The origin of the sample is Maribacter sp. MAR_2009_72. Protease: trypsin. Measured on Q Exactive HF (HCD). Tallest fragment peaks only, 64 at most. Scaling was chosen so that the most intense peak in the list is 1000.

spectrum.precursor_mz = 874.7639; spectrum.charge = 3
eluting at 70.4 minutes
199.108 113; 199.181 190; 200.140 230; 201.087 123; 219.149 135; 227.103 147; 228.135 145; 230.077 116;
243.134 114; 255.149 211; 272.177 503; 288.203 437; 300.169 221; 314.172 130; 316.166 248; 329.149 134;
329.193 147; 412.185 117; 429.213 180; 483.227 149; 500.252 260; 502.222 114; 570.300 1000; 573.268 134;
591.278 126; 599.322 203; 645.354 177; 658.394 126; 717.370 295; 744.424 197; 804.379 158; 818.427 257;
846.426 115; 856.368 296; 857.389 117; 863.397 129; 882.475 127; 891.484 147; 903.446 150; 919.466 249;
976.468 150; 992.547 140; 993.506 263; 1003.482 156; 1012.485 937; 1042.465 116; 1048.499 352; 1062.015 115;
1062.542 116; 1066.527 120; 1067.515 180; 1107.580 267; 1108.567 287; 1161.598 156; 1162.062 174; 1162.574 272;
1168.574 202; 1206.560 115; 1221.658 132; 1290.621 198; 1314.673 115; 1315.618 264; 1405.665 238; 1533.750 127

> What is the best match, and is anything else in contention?
WLEAVPETYKN[Deamidated]EIETTFPGSPGR [high]

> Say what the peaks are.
{"int(PE-CO)": 199.108, "int(EA)": 201.087, "int(PE)": 227.103, "int(LE)": 243.134, "a2": 272.177, "b2": 300.169, "int(LEA)": 314.172, "y3": 329.193, "b3": 429.213, "b4": 500.252, "y6": 570.300, "b5": 599.322, "y7": 717.370, "y8": 818.427, "y9": 919.466, "y18-H2O++": 1003.482, "y18++": 1012.485, "y10": 1048.499, "y19++": 1062.015, "b18-H2O++": 1066.527, "y11": 1161.598, "y21++": 1162.062, "y12": 1290.621, "b11-NH3": 1315.618, "y13": 1405.665, "y14": 1533.750}

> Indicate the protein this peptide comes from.
Carboxypeptidase Q (SAMN05192545_3094, A0ABY0UVB2, Maribacter dokdonensis), residues 395 to 417; the same sequence is also encoded elsewhere (other genes: 1).